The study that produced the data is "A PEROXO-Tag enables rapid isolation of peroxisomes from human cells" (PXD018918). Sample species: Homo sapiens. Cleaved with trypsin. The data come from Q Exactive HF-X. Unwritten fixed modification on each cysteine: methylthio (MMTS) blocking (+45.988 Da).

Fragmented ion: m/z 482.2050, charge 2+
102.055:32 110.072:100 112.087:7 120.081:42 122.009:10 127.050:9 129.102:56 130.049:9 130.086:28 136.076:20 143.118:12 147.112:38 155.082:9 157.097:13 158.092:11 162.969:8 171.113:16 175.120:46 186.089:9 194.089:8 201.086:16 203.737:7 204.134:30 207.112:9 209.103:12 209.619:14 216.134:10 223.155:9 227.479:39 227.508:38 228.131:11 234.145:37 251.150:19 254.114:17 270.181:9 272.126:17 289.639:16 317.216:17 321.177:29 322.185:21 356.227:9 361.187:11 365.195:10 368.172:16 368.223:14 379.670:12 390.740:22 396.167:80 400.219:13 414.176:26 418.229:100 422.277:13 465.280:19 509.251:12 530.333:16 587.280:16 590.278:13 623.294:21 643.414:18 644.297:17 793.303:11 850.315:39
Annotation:
175.12,y1+ +R
361.19,y3+ +GE
587.28,y5+ +PE
644.30,y6+ +G
793.30,y7+ +C
850.32,y8+ +G
171.11,b2+ +LG
158.09,y1-NH3+
143.12,a2+
102.06,imm. E
112.09,imm. R-NH3
Putative peptide: LGCGPEGER (confidence 0.90)
Chemical formula: C37H62N12O14S2; Error: +0.5 ppm; Backbone bonds with an ion: 6 of 8; Precursor neutral mass: 962.395 Da